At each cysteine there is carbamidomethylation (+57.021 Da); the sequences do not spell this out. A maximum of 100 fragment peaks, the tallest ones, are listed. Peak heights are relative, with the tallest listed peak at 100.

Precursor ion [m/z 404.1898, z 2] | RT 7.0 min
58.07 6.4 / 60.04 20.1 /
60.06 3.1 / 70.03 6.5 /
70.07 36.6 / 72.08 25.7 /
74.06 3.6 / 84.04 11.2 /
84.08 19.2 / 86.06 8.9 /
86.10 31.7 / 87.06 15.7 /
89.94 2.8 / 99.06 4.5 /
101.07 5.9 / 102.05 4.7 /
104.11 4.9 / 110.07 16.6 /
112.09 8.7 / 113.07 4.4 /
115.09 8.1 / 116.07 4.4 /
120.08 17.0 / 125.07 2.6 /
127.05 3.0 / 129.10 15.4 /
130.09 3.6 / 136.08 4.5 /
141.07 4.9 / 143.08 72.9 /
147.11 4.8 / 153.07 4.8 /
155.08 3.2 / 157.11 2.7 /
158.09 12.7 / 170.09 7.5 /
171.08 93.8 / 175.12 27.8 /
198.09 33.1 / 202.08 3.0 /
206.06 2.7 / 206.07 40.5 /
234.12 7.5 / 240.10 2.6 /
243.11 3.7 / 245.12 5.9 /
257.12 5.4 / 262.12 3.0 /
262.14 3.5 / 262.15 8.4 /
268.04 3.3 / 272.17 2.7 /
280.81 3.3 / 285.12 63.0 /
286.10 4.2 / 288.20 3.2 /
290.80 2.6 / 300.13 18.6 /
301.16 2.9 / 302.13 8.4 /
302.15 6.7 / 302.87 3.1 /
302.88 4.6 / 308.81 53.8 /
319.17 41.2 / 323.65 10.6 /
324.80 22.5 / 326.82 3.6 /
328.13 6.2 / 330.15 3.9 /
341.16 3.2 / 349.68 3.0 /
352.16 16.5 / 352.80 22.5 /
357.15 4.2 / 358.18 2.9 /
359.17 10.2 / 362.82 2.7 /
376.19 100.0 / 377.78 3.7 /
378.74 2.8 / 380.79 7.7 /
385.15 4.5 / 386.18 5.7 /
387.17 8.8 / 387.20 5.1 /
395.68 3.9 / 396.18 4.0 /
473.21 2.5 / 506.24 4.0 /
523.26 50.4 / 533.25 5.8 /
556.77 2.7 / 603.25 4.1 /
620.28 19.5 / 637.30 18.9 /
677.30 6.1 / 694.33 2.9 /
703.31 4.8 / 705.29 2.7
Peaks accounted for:
60.04 imm(S)
86.06 a1
87.06 imm(N)
112.09 imm(R-NH3)
120.08 imm(F)
143.08 a2
153.07 b2-H2O
157.11 y1-H2O
158.09 y1-NH3
171.08 b2
175.12 y1
202.08 int(GGS)
234.12 int(NF-CO)
245.12 y2-NH3
257.12 a3
262.12 int(NF)
262.14 y5²⁺
262.15 y2
285.12 b3
301.16 y3-H2O
302.15 y3-NH3
319.17 y3
358.18 y4-H2O
359.17 y4-NH3
376.19 y4
395.68 p-NH3²⁺
506.24 y5-NH3
523.26 y5
620.28 y6-NH3
637.30 y6
677.30 y7-NH3
694.33 y7
Rank 1: [Delta:H(2)C(2)]-SGNFGGSR
Posterior probability: 0.90
Next best: none in contention
Modifications: an acetaldehyde adduct on the N-terminus; Share of listed intensity explained: 52%; Cleavages seen: 7 of 7; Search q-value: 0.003; Protein: Heterogeneous nuclear ribonucleoproteins A2/B1 (Hnrnpa2b1, O88569); Residues: 318-325; Order not shown by the fragments: none

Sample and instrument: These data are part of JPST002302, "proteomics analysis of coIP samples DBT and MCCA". The sample was obtained from Mus musculus. Recorded for this sample: genotype: wild type; treatment: IgG control pull-down. The sample was digested using trypsin. Instrument: Q Exactive (fragmentation by HCD).